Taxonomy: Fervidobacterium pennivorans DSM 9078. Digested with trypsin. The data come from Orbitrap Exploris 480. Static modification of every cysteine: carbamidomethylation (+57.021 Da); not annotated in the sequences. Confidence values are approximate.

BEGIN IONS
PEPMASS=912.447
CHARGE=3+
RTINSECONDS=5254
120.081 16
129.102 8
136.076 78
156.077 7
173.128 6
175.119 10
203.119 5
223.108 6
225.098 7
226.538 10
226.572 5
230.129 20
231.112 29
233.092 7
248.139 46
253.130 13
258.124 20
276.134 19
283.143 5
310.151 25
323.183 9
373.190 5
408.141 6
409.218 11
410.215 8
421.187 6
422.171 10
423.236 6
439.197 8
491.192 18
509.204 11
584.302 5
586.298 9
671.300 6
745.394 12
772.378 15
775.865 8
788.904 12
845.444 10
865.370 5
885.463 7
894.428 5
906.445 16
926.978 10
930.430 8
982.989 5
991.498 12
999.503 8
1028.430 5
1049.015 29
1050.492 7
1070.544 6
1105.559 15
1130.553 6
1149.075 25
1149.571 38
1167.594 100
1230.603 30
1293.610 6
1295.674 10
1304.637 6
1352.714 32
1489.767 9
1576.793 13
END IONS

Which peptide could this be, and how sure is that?
QFYSIDEYLSHGKPANIWYFTR (99%)

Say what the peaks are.
Imm-F = 120.081, Imm-Y = 136.076, y1 = 175.119, y3-H2O++ = 203.119, internal SH = 225.098, a2 = 248.139, b2-H2O = 258.124, b2 = 276.134, internal HGK = 323.183, internal DEY = 408.141, internal SHGK = 410.215, b3-H2O = 421.187, b3-NH3 = 422.171, y3 = 423.236, b3 = 439.197, b4-NH3 = 509.204, y9++ = 584.302, y4 = 586.298, y12++ = 745.394, y5 = 772.378, b13-H2O++ = 775.865, y13++ = 788.904, y14++ = 845.444, b7-H2O = 865.370, y6 = 885.463, prec-H2O+++ = 906.445, y15++ = 926.978, y16-NH3++ = 982.989, y16++ = 991.498, y7 = 999.503, b8-H2O = 1028.430, y17++ = 1049.015, y8 = 1070.544, y18++ = 1105.559, y19++ = 1149.075, y9-H2O = 1149.571, y9 = 1167.594, y10 = 1295.674, y11 = 1352.714, y12 = 1489.767, y13 = 1576.793

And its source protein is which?
Aspartate carbamoyltransferase (Ferpe_0278, H9UA76), residues 229 to 250.

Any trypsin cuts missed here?
No site was missed.

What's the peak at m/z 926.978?
mz=926.978; ion=y15++; description=the last 15 residues (YLSHGKPANIWYFTR), charge 2+